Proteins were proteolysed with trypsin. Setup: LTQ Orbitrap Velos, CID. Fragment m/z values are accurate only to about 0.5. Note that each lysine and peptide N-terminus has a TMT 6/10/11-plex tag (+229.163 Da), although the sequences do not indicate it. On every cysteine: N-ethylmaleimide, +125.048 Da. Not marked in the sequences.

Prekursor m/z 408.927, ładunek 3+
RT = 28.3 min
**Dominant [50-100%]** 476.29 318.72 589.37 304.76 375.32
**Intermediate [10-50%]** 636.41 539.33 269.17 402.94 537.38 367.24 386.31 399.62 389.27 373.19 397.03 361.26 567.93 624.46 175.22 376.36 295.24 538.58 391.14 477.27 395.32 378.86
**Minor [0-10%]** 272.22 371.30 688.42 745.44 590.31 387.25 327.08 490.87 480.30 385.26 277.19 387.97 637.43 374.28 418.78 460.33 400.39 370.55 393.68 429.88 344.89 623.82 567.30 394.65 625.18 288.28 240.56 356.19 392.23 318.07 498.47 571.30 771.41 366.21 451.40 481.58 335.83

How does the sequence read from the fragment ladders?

With m/z 408.927 and charge 3+, the precursor has a neutral mass of 1223.759 Da.

y ions, from the C-terminus, starting at water plus a proton (19.018):
y1 175.22: +156.20 = R
y2 288.28: +113.06 = L/I
y3 389.27: +100.99 = T
y4 476.29: +87.02 = S
y5 589.37: +113.08 = L/I
y6 688.42: +99.05 = V
y7 745.44: +57.02 = G
From the last y ion to the whole peptide (MH+): 479.33 = a gap that fits H + L/I, or S + Y, after taking off the terminal +229.16 (order open)

b ladder (N-terminus first), start = proton (1.007):
b1 367.24: +366.23 = H with the terminal +229.16
b2 480.30: +113.06 = L/I
b3 537.38: +57.08 = G
b4 636.41: +99.03 = V

Answer: the peptide is HLGVLSTLR, with calculated mass 1223.755 Da. The steps do not tell L from I, so the letters chosen there are not shown by the ladders.

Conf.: 99%
Labelled peaks: 476.29 is y4, 318.72 is b4++, 589.37 is y5, 375.32 is b5++, 636.41 is b4, 269.17 is b3++, 402.94 is p-H2O+++, 537.38 is b3, 367.24 is b1, 389.27 is y3, 373.19 is y7++, 175.22 is y1, 295.24 is y5++, 477.27 is y4 isotope, 371.30 is y3-H2O, 688.42 is y6, 745.44 is y7, 590.31 is y5 isotope, 480.30 is b2, 637.43 is b4 isotope, 418.78 is b6++, 429.88 is y8++, 344.89 is y6++, 288.28 is y2